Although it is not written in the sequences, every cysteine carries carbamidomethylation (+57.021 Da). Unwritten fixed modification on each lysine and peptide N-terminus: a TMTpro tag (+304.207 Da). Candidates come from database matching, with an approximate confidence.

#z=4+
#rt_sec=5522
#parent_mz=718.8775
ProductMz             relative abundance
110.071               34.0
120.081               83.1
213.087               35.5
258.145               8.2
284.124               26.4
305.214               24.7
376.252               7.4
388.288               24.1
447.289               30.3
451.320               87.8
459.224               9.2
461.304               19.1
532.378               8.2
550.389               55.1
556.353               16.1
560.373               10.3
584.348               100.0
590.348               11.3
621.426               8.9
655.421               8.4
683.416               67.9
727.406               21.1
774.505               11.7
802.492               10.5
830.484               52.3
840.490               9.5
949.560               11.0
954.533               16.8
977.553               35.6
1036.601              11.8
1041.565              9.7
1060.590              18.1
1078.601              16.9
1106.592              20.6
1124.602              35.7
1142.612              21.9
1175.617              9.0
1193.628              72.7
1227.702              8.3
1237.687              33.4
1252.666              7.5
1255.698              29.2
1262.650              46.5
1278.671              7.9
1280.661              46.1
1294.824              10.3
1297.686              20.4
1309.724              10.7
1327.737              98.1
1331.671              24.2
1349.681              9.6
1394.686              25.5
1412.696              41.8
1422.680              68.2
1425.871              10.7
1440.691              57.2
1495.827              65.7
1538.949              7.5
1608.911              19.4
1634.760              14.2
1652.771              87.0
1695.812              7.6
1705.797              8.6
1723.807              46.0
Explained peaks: 451.320 [y1 +K]; 550.389 [y2 +V]; 1036.601 [y6]; 376.252 [b1 +A]; 447.289 [b2 +A]; 584.348 [b3 +H]; 683.416 [b4 +V]; 830.484 [b5 +F]; 977.553 [b6 +F]; 1078.601 [b7 +T]; 1193.628 [b8 +D]; 1280.661 [b9 +S]; 1440.691 [b10 +C]; 1652.771 [b12 +PD]; 1723.807 [b13 +A]; 532.378 [y2-H2O]; 774.505 [y4-H2O]; 1060.590 [b7-H2O]; 1175.617 [b8-H2O]; 1262.650 [b9-H2O]; 1422.680 [b10-H2O]; 1634.760 [b12-H2O]; 1705.797 [b13-H2O]; 556.353 [a3]; 655.421 [a4]; 802.492 [a5]; 949.560 [a6]; 1252.666 [a9]; 1412.696 [a10]; 1695.812 [a13]; 213.087 [int PD]; 284.124 [int PDA]; 110.071 [Imm-H]; 120.081 [Imm-F]; 305.214 [whole tag]
Candidates:
  AAHVFFTDSCPDALFN[-17.0265]ELVK (0.70)
  none of these (0.30)
Measured neutral mass: 2871.481 Da

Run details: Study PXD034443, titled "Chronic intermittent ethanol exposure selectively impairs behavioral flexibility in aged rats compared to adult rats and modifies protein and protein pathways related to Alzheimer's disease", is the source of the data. The sample material stems from Rattus norvegicus. Experimental condition: material: hippocampus; time: aged (70 weeks old at start); tmt mix: ethanol gavage and water gavage rats; fraction: 7. Cleavage enzyme: trypsin. The mass spectrometer used for acquisition was Q Exactive HF.